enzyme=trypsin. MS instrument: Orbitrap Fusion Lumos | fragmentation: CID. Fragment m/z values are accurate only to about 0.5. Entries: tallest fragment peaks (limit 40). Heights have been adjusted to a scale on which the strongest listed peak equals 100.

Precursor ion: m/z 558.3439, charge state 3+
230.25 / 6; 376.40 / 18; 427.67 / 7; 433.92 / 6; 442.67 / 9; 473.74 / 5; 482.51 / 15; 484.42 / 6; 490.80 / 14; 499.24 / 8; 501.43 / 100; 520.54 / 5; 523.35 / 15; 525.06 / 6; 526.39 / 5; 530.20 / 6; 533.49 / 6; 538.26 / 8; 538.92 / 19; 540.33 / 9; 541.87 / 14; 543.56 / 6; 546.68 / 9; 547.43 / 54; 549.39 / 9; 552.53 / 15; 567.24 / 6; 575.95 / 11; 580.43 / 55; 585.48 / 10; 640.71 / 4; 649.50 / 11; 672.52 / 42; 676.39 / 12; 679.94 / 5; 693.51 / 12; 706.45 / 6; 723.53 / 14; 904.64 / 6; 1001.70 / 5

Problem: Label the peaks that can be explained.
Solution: 376.40 (y1), 523.35 (y2), 580.43 (y3), 693.51 (y4), 904.64 (y6), 1001.70 (y7), 501.43 (y7(2+)), 679.94 (y8(2+)), 723.53 (y9(2+)), 672.52 (b4), 433.92 (b6(2+)), 490.80 (b7(2+)), 547.43 (b8(2+)), 575.95 (b9(2+)), 649.50 (b10(2+)), 676.39 (y4-17), 552.53 (parent-18(3+))

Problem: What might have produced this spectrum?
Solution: LNSK[TMT6plex]PPNIGFK[TMT6plex] (prob. 99%)